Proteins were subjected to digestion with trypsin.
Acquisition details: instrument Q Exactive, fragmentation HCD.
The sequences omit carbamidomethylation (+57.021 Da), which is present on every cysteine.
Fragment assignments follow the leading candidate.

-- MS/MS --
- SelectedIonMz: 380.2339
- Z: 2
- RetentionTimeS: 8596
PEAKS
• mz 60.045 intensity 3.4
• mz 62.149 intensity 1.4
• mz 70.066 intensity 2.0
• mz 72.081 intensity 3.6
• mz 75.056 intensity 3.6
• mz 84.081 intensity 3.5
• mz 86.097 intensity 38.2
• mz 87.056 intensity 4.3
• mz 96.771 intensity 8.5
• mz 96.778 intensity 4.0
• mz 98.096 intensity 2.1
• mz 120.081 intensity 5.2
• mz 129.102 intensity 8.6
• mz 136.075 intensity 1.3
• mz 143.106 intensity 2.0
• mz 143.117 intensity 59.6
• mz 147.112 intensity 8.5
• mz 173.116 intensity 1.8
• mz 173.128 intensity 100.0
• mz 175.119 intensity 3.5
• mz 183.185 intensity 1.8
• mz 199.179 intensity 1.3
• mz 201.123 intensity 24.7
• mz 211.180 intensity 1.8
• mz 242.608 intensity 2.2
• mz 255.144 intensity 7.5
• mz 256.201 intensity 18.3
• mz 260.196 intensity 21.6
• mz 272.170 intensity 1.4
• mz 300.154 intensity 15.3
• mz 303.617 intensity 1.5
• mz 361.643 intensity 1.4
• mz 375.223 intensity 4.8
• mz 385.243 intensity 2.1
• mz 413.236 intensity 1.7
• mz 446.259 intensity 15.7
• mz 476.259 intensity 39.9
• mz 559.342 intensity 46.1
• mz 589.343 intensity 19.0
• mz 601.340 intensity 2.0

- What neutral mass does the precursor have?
  (m/z − 1.00728) × 2 = 758.453 Da.

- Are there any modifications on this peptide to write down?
  None to report.

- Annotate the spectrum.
  147.112 = y1 +K; 260.196 = y2 +L; 375.223 = y3 +D; 446.259 = y4 +A; 559.342 = y5 +L; 201.123 = b2 +SL; 385.243 = b4 +LA; 129.102 = y1-H2O; 60.045 = a1; 173.128 = a2; 300.154 = LAD internal; 413.236 = LLAD internal; 84.081 = imm K-NH3; 86.097 = imm L/I

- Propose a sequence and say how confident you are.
  #1 SLLADLK 95%

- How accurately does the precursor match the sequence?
  m/z calculated: 380.2342. Resulting error: -0.7 ppm.